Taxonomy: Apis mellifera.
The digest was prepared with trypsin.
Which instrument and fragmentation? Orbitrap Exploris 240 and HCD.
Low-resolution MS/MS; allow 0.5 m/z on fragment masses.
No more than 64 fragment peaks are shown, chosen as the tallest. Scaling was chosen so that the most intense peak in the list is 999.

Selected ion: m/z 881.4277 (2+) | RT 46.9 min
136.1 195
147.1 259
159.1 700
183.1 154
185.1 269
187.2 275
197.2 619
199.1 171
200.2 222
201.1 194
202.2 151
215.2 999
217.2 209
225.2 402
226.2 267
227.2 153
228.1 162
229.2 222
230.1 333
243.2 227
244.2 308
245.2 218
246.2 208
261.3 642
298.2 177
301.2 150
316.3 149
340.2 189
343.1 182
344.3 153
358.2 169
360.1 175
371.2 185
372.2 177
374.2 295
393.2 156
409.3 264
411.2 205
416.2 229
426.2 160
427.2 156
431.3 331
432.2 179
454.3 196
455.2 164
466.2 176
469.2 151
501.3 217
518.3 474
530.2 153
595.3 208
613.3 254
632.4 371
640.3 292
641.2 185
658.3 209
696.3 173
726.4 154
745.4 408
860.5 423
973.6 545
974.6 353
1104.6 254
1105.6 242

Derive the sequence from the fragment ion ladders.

The 2+ precursor ion, m/z 881.4277, has neutral mass 1760.841 Da.

The y ladder begins at 19.018 (water plus a proton) and is read from the C-terminus:
y1 147.1: +128.1 = K/Q
y2 261.3: +114.2 = N
y3 374.2: +112.9 = L/I
y4 431.3: +57.1 = G
y5 518.3: +87.0 = S
y6 632.4: +114.1 = N
y7 745.4: +113.0 = L/I
y8 860.5: +115.1 = D
y9 973.6: +113.1 = L/I
y10 1104.6: +131.0 = M
What remains between the final y ion and the whole peptide (MH+)? 657.2 = an unassigned stretch

Beginning at a proton (1.007), read the b ions from the N-terminus:
b2 243.2: +242.2 = a gap that may be E + L/I, or K/Q + N (this step gives no order)
b3 358.2: +115.0 = D
b5 658.3: +300.1 = a gap that may be H + Y, or N + W (this step gives no order)

Together the steps give (242.2 Da)D(300.1 Da)MLDLNSGLN(K/Q), with each open stretch written as its mass. Read L as L or I.

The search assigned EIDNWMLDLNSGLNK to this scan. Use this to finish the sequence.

Gap 242.2 -> EI (242.127)
Gap 300.1 -> NW (300.122)
Peptide mass: 1760.840 Da (calculated).

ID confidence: 99%
Interpreted peaks: y1 147.1 | y2 261.3 | y3 374.2 | y4 431.3 | y5 518.3 | y6 632.4 | y7 745.4 | y8 860.5 | y9 973.6 | y10 1104.6 | b2 243.2 | b3 358.2 | b5 658.3 | y5-NH3 501.3 | b2-H2O 225.2 | b3-H2O 340.2 | b4-H2O 454.3 | b5-H2O 640.3 | a2 215.2 | imm W 159.1 | y9 13C 974.6